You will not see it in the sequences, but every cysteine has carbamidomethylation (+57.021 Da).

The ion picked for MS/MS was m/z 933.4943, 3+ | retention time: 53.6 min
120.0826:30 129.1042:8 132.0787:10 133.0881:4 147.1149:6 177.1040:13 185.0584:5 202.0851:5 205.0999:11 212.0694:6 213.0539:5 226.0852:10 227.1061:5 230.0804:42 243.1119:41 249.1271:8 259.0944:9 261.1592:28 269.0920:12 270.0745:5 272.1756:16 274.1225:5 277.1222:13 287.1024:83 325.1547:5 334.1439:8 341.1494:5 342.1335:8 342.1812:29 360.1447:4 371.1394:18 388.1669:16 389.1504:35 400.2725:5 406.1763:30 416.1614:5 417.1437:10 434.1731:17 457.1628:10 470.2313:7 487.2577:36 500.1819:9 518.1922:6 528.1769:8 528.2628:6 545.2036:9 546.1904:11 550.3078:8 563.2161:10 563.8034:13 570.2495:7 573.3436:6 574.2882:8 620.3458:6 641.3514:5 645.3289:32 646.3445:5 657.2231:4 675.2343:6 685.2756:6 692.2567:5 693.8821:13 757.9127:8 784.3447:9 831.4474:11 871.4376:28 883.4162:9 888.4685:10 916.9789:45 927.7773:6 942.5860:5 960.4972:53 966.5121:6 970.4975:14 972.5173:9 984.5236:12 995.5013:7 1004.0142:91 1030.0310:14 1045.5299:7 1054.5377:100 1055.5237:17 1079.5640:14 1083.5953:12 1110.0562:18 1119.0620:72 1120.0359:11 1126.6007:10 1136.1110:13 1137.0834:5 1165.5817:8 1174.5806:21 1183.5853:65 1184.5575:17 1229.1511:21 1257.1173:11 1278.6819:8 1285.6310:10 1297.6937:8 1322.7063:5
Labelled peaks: b2-NH3 at 226.0852, b2 at 243.1119, y2 at 272.1756, b3-NH3 at 325.1547, b3 at 342.1812, y3 at 400.2725, b4 at 528.2628, b5 at 641.3514, y8 at 942.5860, y17++ at 972.5173, y18++ at 1030.0310, y19++ at 1079.5640, y20++ at 1136.1110, y21++ at 1229.1511, y22++ at 1278.6819
Peptide call: NQVWLVDCGEGTQQQILNTTLKPR [0.90]
Mods: only the fixed ones
Molecular formula: C120H196N36O39S
Mass error: +15.3 ppm
Bond coverage: 9 of 23
Observed mass: 2797.461 Da
Residues the ladder does not order: N1-Q2, C8-I16, L17-L21, P23-R24

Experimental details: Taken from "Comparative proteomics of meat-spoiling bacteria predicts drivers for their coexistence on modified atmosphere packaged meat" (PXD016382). Conditions of this sample: material: bacterial cells; medium: meat simulation medium; time: exponential growth phase. Proteolysis was carried out with trypsin. How were the spectra acquired? On Q Exactive HF-X, using HCD.